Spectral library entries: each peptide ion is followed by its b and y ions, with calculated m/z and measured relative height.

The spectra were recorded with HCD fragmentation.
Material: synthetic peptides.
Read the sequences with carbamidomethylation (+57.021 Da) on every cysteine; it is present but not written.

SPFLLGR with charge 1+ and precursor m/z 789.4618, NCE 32
175.119 : 57% "y1",
185.092 : 12% "b2",
232.140 : 15% "y2",
332.160 : 94% "b3",
345.224 : 10% "y3",
445.245 : 100% "b4",
458.309 : 13% "y4",
558.329 : 31% "b5",
605.377 : 19% "y5",
615.350 : 12% "b6",
702.430 : 7% "y6"

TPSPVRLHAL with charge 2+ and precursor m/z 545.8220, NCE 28
132.102 : 16% "y1",
199.108 : 45% "b2",
203.139 : 16% "y2",
286.140 : 27% "b3",
340.198 : 11% "y3",
403.256 : 35% "y7 2+",
444.756 : 49% "b8 2+",
446.772 : 65% "y8 2+",
453.282 : 3% "y4",
480.275 : 72% "b9 2+",
482.261 : 7% "b5",
495.298 : 95% "y9 2+",
609.383 : 7% "y5",
638.362 : 6% "b6",
708.452 : 6% "y6",
805.504 : 100% "y7",
888.505 : 14% "b8",
892.536 : 77% "y8",
989.589 : 7% "y9"

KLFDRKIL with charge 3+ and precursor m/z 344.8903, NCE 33
132.102 : 41% "y1",
242.186 : 12% "b2",
245.186 : 4% "y2",
265.195 : 5% "y4 2+",
322.708 : 1% "y5 2+",
330.695 : 17% "b5 2+",
394.742 : 2% "b6 2+",
396.242 : 18% "y6 2+",
452.784 : 11% "y7 2+",
504.282 : 5% "b4",
529.382 : 18% "y4",
644.409 : 49% "y5",
660.383 : 91% "b5",
788.478 : 2% "b6",
791.477 : 100% "y6"

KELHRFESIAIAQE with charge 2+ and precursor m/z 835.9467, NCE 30
148.060 : 2% "y1",
258.145 : 2% "b2",
276.119 : 17% "y2",
347.156 : 14% "y3",
371.229 : 2% "b3",
460.240 : 3% "y4",
470.754 : 2% "b7 2+",
508.288 : 2% "b4",
514.270 : 5% "b8 2+",
531.277 : 4% "y5",
570.812 : 16% "b9 2+",
606.330 : 100% "b10 2+",
662.872 : 59% "b11 2+",
664.389 : 3% "b5",
698.391 : 40% "b12 2+",
762.420 : 23% "b13 2+",
811.457 : 2% "b6",
940.500 : 7% "b7",
1027.532 : 2% "b8",
1140.616 : 10% "b9",
1163.605 : 2% "y10",
1211.653 : 20% "b10",
1300.664 : 2% "y11",
1324.737 : 16% "b11",
1395.774 : 12% "b12"

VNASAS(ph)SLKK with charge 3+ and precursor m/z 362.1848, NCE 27
147.113 : 78% "y1",
214.119 : 100% "b2",
275.208 : 42% "y2",
285.156 : 32% "b3",
388.292 : 14% "y3",
400.699 : 27% "y7 2+",
475.324 : 36% "y4",
642.322 : 21% "y5",
713.359 : 11% "y6",
800.391 : 38% "y7"

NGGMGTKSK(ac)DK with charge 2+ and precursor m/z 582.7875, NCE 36
147.113 : 48% "y1",
172.072 : 62% "b2",
229.093 : 74% "b3",
262.140 : 26% "y2",
403.224 : 11% "y7 2+",
432.245 : 31% "y3",
468.745 : 12% "y8 2+",
497.255 : 39% "y9 2+",
519.277 : 49% "y4",
525.766 : 66% "y10 2+",
647.372 : 26% "y5",
748.420 : 9% "y6",
805.441 : 100% "y7",
936.482 : 12% "y8",
993.503 : 29% "y9",
1050.525 : 9% "y10"

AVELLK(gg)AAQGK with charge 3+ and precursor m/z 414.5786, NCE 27
147.113 : 6% "y1",
171.113 : 52% "b2",
204.134 : 32% "y2",
300.155 : 25% "b3",
332.193 : 14% "y3",
358.706 : 32% "y6 2+",
403.230 : 36% "y4",
413.239 : 13% "b4",
415.248 : 46% "y7 2+",
471.790 : 21% "y8 2+",
474.267 : 100% "y5",
526.324 : 4% "b5",
536.311 : 10% "y9 2+",
585.846 : 4% "y10 2+",
716.405 : 46% "y6",
829.489 : 28% "y7",
942.573 : 5% "y8"

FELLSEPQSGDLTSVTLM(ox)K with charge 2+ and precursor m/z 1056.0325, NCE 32
147.113 : 3% "y1",
277.118 : 100% "b2",
294.148 : 15% "y2",
390.202 : 71% "b3",
407.232 : 9% "y3",
503.286 : 7% "b4",
508.280 : 20% "y4",
590.318 : 4% "b5",
607.348 : 4% "y5",
694.380 : 13% "y6",
696.856 : 20% "y13 2+",
719.361 : 3% "b6",
761.377 : 2% "y14 2+",
795.428 : 9% "y7",
908.512 : 9% "y8",
1023.539 : 2% "y9",
1080.561 : 8% "y10",
1167.593 : 13% "y11",
1295.651 : 2% "y12",
1392.704 : 59% "y13",
1504.717 : 2% "b14",
1521.746 : 4% "y14",
1608.779 : 11% "y15",
1721.863 : 2% "y16"